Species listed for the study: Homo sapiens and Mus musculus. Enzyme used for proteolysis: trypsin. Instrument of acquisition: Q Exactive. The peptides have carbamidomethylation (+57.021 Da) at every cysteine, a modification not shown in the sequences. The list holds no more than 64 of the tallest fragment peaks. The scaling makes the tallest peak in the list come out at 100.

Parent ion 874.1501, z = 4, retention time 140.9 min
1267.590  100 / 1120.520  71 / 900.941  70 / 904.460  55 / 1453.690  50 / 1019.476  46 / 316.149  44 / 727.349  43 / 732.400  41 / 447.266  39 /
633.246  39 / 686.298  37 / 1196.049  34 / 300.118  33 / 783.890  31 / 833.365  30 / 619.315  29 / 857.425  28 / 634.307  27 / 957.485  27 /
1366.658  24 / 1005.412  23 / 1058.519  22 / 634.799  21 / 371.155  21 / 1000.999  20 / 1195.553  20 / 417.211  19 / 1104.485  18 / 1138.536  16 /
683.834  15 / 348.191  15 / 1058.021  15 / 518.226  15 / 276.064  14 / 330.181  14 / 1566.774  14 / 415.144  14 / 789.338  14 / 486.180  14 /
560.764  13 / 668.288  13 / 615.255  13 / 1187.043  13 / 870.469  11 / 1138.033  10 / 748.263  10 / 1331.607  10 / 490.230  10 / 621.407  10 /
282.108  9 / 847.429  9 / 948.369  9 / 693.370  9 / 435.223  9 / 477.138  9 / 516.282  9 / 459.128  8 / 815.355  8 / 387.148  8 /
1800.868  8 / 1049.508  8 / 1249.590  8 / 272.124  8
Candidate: SLDPSDAFN[Deamidated]GVDCNSLSFLSVFTDGDLGDSGKR (strong, 95%)
Molecular formula: C148H225N39O57S; Calculated mass: 3492.5627 Da; Error: +2.5 ppm; Intensity explained: 84%; Bonds covered: 22 of 32
Peak assignments:
| m/z | ion |
|---|---|
| 272.124 | internal N[Deamidated]GV |
| 276.064 | internal DC |
| 282.108 | internal DPS-H2O |
| 300.118 | internal DPS |
| 316.149 | b3+ |
| 330.181 | internal LSF-H2O |
| 348.191 | internal LSF |
| 371.155 | internal PSDA |
| 387.148 | internal N[Deamidated]GVD |
| 415.144 | internal DPSD |
| 435.223 | internal SLSF |
| 447.266 | y4+ |
| 477.138 | internal DCNS |
| 518.226 | internal PSDAF |
| 560.764 | y11++ |
| 615.255 | b6+ |
| 619.315 | y6+ |
| 633.246 | internal PSDAFN[Deamidated] |
| 668.288 | b7-H2O+ |
| 683.834 | y13++ |
| 686.298 | b7+ |
| 727.349 | y14++ |
| 732.400 | y7+ |
| 783.890 | y15++ |
| 815.355 | b8-H2O+ |
| 833.365 | b8+ |
| 847.429 | y8+ |
| 857.425 | y16++ |
| 900.941 | y17++ |
| 957.485 | y18++ |
| 1000.999 | y19++ |
| 1005.412 | b10+ |
| 1019.476 | y10+ |
| 1049.508 | y20-NH3++ |
| 1058.021 | y20++ |
| 1058.519 | y20++ isotope |
| 1104.485 | b11+ |
| 1120.520 | y11+ |
| 1138.033 | y21++ |
| 1138.536 | y21++ isotope |
| 1187.043 | y22-NH3++ |
| 1195.553 | y22++ |
| 1196.049 | y22++ isotope |
| 1249.590 | y12-H2O+ |
| 1267.590 | y12+ |
| 1366.658 | y13+ |
| 1453.690 | y14+ |
| 1566.774 | y15+ |
| 1800.868 | y17+ |